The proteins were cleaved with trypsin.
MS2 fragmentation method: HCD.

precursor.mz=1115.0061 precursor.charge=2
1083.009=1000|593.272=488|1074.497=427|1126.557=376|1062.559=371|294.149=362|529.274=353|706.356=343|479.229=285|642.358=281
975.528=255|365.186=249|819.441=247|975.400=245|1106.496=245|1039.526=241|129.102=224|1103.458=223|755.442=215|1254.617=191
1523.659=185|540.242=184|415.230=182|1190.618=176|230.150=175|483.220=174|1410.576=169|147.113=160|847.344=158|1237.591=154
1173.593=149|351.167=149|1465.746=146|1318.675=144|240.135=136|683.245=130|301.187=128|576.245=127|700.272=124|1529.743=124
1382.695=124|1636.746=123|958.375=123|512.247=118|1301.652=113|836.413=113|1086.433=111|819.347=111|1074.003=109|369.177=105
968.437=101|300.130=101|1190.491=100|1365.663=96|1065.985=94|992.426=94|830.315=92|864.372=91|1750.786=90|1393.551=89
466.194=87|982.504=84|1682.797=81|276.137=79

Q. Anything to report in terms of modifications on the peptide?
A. Yes, list cyclisation to pyroglutamate on the N-terminus, carbamidomethylation on C6 and oxidation on M18.

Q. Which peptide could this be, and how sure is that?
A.
1. [Gln->pyro-Glu]-QKENGC[Carbamidomethyl]FQQSGYLLNNAM[Oxidation]K [99%]

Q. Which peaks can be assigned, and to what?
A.
147.113 y1
294.149 y2
365.186 y3
479.229 y4
593.272 y5
706.356 y6
819.441 y7
982.504 y8
1039.526 y9
1126.557 y10
1254.617 y11
1529.743 y13
240.135 b2
369.177 b3
483.220 b4
540.242 b5
700.272 b6
847.344 b7
975.400 b8
1103.458 b9
1190.491 b10
1410.576 b12
1523.659 b13
1636.746 b14
1750.786 b15
968.437 b17(2+)
129.102 y1-H2O
230.150 y2-CH4SO
276.137 y2-H2O
301.187 y3-CH4SO
415.230 y4-CH4SO
529.274 y5-CH4SO
576.245 y5-NH3
642.358 y6-CH4SO
755.442 y7-CH4SO
975.528 y9-CH4SO
1062.559 y10-CH4SO
1190.618 y11-CH4SO
1237.591 y11-NH3
1318.675 y12-CH4SO
1465.746 y13-CH4SO
1682.797 y15-CH4SO
351.167 b3-H2O
466.194 b4-NH3
683.245 b6-NH3
830.315 b7-NH3
958.375 b8-NH3
1086.433 b9-NH3
1393.551 b12-NH3
512.247 a5
819.347 a7
1083.009 p-CH4SO(2+)
1106.496 p-NH3(2+)
300.130 NNA internal

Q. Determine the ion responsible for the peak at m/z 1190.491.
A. Peak at m/z 1190.491, assigned b10: the first 10 residues (QKENGCFQQS), charge 1+.

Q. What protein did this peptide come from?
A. Pregnancy zone protein (Pzp, Q61838), residues 1087 to 1105.

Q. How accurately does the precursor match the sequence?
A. A theoretical m/z of 1115.0068 puts the error at -0.6 ppm.